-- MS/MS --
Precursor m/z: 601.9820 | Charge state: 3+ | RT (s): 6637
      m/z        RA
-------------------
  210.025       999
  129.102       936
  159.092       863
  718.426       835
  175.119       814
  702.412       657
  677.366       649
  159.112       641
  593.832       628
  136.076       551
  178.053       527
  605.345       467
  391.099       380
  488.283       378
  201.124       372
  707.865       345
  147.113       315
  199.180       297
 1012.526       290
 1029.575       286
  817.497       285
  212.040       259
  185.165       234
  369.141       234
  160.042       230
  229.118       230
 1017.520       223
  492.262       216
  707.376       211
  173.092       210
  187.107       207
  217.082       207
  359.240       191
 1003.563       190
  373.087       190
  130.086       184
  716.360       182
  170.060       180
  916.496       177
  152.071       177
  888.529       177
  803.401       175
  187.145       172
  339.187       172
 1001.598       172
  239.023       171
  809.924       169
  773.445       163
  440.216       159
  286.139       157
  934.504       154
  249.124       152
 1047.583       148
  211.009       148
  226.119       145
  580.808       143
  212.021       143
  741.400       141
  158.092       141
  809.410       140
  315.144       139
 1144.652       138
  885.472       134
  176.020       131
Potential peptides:
#1 SVWQASKDEATLEAIR - 90%
PTMs: none; Molecular formula: C78H126N22O27; Monoisotopic mass: 1802.9163 Da; Mass error: +4.4 ppm; Share of listed intensity explained: 27%; Bond coverage: 7 of 15; Order not fixed by the main ion series: S1-V2, W3-K7, D8-E9, T11-L12, A14-I15
Peak annotations:
y(1)	175.119
y(3)	359.240
y(4)	488.283
y(6)	702.412
y(7)	773.445
y(9)	1017.520
y(14)(2+)	809.410
b(2)	187.107
y(1)-NH3	158.092
y(8)-NH3	885.472
y(13)-H2O(2+)	707.376
y(13)-NH3(2+)	707.865
a(2)	159.112
imm(W)	159.092

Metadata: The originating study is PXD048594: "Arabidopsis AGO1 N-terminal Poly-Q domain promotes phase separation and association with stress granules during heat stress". Organism of origin: Arabidopsis thaliana. Recorded for this sample: material: seedlings, GFP immunoprecipitate. Digestion protease: trypsin. The mass spectrometer was Q Exactive Plus.